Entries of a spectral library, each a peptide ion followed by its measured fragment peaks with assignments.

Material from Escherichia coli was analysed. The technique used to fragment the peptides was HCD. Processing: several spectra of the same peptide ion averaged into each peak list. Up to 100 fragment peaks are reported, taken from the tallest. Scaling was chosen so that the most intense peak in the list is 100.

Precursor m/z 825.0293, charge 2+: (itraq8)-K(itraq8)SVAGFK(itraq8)
101.088[4%]
139.087[16%]
141.094[12%]
141.103[21%]
143.101[29%]
143.111[7%]
145.101[31%]
145.111[18%]
147.109[30%]
149.117[15%]
149.430[4%]
157.098[5%]
158.082[3%]
159.104[7%]
161.111[10%]
162.096[4%]
163.099[9%]
163.112[13%]
165.118[10%]
166.102[20%]
170.101[3%]
173.112[4%]
175.120[4%]
187.127[3%]
188.111[7%]
188.152[4%]
200.180[3%]
201.184[100%]
203.185[26%]
205.191[23%]
219.194[70%]
221.195[14%]
223.202[16%]
233.133[3%]
255.087[3%]
304.226[3%]
305.211[31%] <whole tag>
322.240[4%]
323.223[7%]
344.166[3%]
369.260[4%]
388.287[5%]
451.318[31%] <y1>
462.313[3%]
497.829[3%] <b4++>
519.327[6%]
526.343[6%] <b5++>
585.875[5%]
598.386[6%] <y2>
599.875[6%] <b6++>
606.359[4%]
655.408[11%] <y3>
663.920[6%]
664.420[9%]
701.943[3%]
705.429[3%]
709.517[5%] <a1>
713.930[8%]
714.931[9%]
715.438[9%]
715.938[44%]
726.446[11%] <y4>
737.511[30%] <b1>
776.467[2%]
806.541[9%] <b2-H2O>
807.442[4%]
816.022[3%] <precursor-H2O++>
894.542[4%] <y6-H2O>
895.613[4%] <a3>
905.602[4%] <b3-H2O>
912.544[17%] <y6>
923.615[8%] <b3>
994.648[9%] <b4>
998.570[3%]
1040.641[5%]
1051.669[6%] <b5>
1124.652[4%]
1126.665[18%]
1170.745[5%] <a6>
1198.738[8%] <b6>
1212.694[7%]
1215.749[4%]
1216.771[7%]
1288.752[3%]
1326.828[6%]
1343.849[7%]
1344.847[67%]
1426.835[3%]
1429.848[3%]
1430.865[15%]
1484.924[3%]
1486.934[4%]
1488.944[7%]
1489.926[4%]
1490.937[5%]
1500.918[5%]
1502.926[5%]
1504.957[7%]
1506.952[8%]
1508.965[7%]
Match confidence: firm, 99%

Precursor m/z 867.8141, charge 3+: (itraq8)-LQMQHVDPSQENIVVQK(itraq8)
101.072[23%] <imm. Q>
106.361[4%]
109.146[4%]
110.072[100%] <imm. H>
136.063[4%]
136.076[9%]
139.087[28%]
141.094[7%]
141.103[20%]
143.101[33%]
145.100[32%]
145.110[22%]
147.109[28%]
147.714[5%]
149.117[18%]
157.098[17%]
158.082[9%]
159.105[11%]
160.088[10%]
161.111[10%]
162.095[10%]
163.098[44%]
163.111[23%]
165.118[17%]
166.102[77%]
171.330[4%]
173.111[6%]
175.120[40%]
185.093[6%]
188.110[5%]
193.143[4%]
201.184[90%]
203.184[23%]
205.190[24%]
209.142[6%]
219.195[80%]
221.194[19%]
223.201[27%]
227.741[4%]
259.094[27%]
261.100[7%]
295.142[5%]
304.210[6%]
305.208[47%] <whole tag>
323.223[39%]
327.203[5%] <int(NIV)>
363.440[5%]
376.249[31%]
418.298[33%] <b1>
440.283[9%] <int(IVVQ)>
442.195[8%] <int(PSQE)>
451.317[62%] <y1>
457.766[7%]
471.759[34%] <b5++>
475.314[20%]
521.294[17%] <b6++>
546.354[23%] <b2>
557.238[7%]
562.350[16%] <y2-NH3>
578.809[65%] <b7++>
579.301[30%] <b7++ M+1>
579.385[11%] <y2>
588.398[28%]
607.273[7%]
663.369[5%]
674.348[8%]
677.399[8%] <b3>
678.447[42%] <y3>
687.466[26%]
722.303[7%]
726.370[6%] <b10-NH3++>
737.407[11%]
769.380[6%]
777.510[29%] <y4>
799.404[10%] <b11++>
805.456[44%] <b4>
856.416[21%] <b12++>
856.923[29%] <b12++ M+1>
859.943[8%]
913.467[7%]
942.515[21%] <b5>
1041.576[7%] <b6>
1042.579[7%] <b6 M+1>
1134.678[6%]
1149.583[6%]
1156.607[40%] <b7>
1172.734[6%]
1429.767[27%]
1431.751[18%]
1445.851[6%] <y10>
1839.571[7%]
2023.265[6%]
Match confidence: firm, 99%

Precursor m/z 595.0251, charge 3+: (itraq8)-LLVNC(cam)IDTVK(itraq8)
101.072[8%]
102.056[8%]
104.054[10%]
110.072[14%]
129.103[6%]
130.066[5%]
130.087[4%]
131.090[6%]
132.077[17%]
133.044[25%] <imm. C(cam)>
136.077[12%]
139.087[9%]
141.094[5%]
141.103[13%]
143.101[16%]
143.111[5%]
145.101[23%]
145.111[9%]
147.109[15%]
149.118[8%]
153.110[7%]
155.083[5%]
157.098[4%]
157.134[7%]
159.093[11%]
159.105[5%]
161.112[8%]
163.099[6%]
163.112[11%]
165.118[6%]
166.103[25%]
171.077[4%]
173.129[7%]
175.120[7%]
180.118[10%]
184.073[9%]
188.111[7%]
198.077[5%]
199.073[5%]
199.109[4%]
201.184[48%]
203.121[4%]
203.185[12%]
205.191[16%]
214.120[10%]
217.083[5%]
219.195[49%]
221.195[11%]
223.202[13%]
229.120[4%]
233.132[7%]
244.137[5%]
246.127[9%]
255.088[10%]
257.094[8%]
259.095[51%]
268.167[5%]
270.111[18%]
274.689[9%]
275.082[10%]
283.142[7%]
305.211[23%] <whole tag>
323.222[16%]
330.133[7%]
355.200[14%]
372.751[5%]
383.194[20%]
390.301[7%] <a1>
407.263[9%]
417.294[5%]
418.296[58%] <b1>
434.254[11%]
441.292[5%]
450.315[5%]
451.318[100%] <y1>
452.767[13%]
454.232[16%]
491.260[8%]
503.390[7%] <a2>
521.825[4%]
531.382[61%] <b2>
547.339[5%]
548.373[12%]
550.388[21%] <y2>
564.402[6%]
598.387[4%]
606.304[4%]
607.339[15%]
630.451[37%] <b3>
649.881[7%]
651.436[15%] <y3>
663.885[7%]
677.343[6%]
737.417[5%]
744.496[21%] <b4>
748.453[6%] <y4-H2O>
766.465[25%] <y4>
813.517[14%]
876.535[5%] <a5>
904.522[14%] <b5>
Match confidence: firm, 99%